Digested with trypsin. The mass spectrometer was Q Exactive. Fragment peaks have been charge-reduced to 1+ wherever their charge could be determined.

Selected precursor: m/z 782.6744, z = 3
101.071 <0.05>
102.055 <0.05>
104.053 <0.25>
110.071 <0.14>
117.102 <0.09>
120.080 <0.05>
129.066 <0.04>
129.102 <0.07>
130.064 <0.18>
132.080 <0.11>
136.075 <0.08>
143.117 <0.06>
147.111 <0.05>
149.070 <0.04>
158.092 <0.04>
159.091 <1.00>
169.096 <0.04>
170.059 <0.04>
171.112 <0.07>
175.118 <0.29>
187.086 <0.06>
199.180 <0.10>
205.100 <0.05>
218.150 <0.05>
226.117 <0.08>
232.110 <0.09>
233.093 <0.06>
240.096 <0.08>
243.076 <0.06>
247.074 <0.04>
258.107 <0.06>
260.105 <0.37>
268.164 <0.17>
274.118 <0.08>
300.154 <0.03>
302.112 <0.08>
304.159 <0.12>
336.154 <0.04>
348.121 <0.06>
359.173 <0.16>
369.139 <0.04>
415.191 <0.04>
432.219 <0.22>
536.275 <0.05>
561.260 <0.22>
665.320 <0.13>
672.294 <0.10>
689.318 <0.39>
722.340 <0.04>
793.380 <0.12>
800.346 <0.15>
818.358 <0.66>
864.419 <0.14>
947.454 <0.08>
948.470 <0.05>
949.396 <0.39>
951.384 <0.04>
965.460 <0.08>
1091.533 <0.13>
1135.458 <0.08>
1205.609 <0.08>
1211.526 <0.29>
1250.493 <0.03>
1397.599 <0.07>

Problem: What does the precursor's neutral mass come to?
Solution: 2345.001 Da; that is (m/z − 1.00728) times 3.

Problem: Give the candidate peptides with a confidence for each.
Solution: LGEVHEGAATMDWMEQEQER
Assignment confidence: 0.99
Other possibilities: nothing close

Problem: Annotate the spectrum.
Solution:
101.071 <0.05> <imm. Q>
102.055 <0.05> <imm. E>
104.053 <0.25> <imm. M>
110.071 <0.14> <imm. H>
117.102 <0.09> <unassigned>
120.080 <0.05> <unassigned>
129.066 <0.04> <internal-GA>
129.102 <0.07> <unassigned>
130.064 <0.18> <unassigned>
132.080 <0.11> <unassigned>
136.075 <0.08> <unassigned>
143.117 <0.06> <a2>
147.111 <0.05> <unassigned>
149.070 <0.04> <unassigned>
158.092 <0.04> <y1-17>
159.091 <1.00> <imm. W>
169.096 <0.04> <unassigned>
170.059 <0.04> <unassigned>
171.112 <0.07> <b2>
175.118 <0.29> <y1>
187.086 <0.06> <unassigned>
199.180 <0.10> <unassigned>
205.100 <0.05> <internal-TM-28>
218.150 <0.05> <unassigned>
226.117 <0.08> <unassigned>
232.110 <0.09> <unassigned>
233.093 <0.06> <internal-TM>
240.096 <0.08> <internal-EQ-18>
243.076 <0.06> <unassigned>
247.074 <0.04> <internal-MD>
258.107 <0.06> <internal-EQ>
260.105 <0.37> <unassigned>
268.164 <0.17> <unassigned>
274.118 <0.08> <internal-DW-28>
300.154 <0.03> <b3>
302.112 <0.08> <internal-DW>
304.159 <0.12> <y2>
336.154 <0.04> <y5-18^2>
348.121 <0.06> <internal-TMD>
359.173 <0.16> <unassigned>
369.139 <0.04> <unassigned>
415.191 <0.04> <y3-17>
432.219 <0.22> <y3>
536.275 <0.05> <b5>
561.260 <0.22> <y4>
665.320 <0.13> <b6>
672.294 <0.10> <y5-17>
689.318 <0.39> <y5>
722.340 <0.04> <b7>
793.380 <0.12> <b8>
800.346 <0.15> <y6-18>
818.358 <0.66> <y6>
864.419 <0.14> <b9>
947.454 <0.08> <b10-18>
948.470 <0.05> <unassigned>
949.396 <0.39> <y7>
951.384 <0.04> <unassigned>
965.460 <0.08> <b10>
1091.533 <0.13> <unassigned>
1135.458 <0.08> <unassigned>
1205.609 <0.08> <unassigned>
1211.526 <0.29> <b12>
1250.493 <0.03> <y9>
1397.599 <0.07> <b13>

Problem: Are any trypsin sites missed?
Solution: Zero missed sites.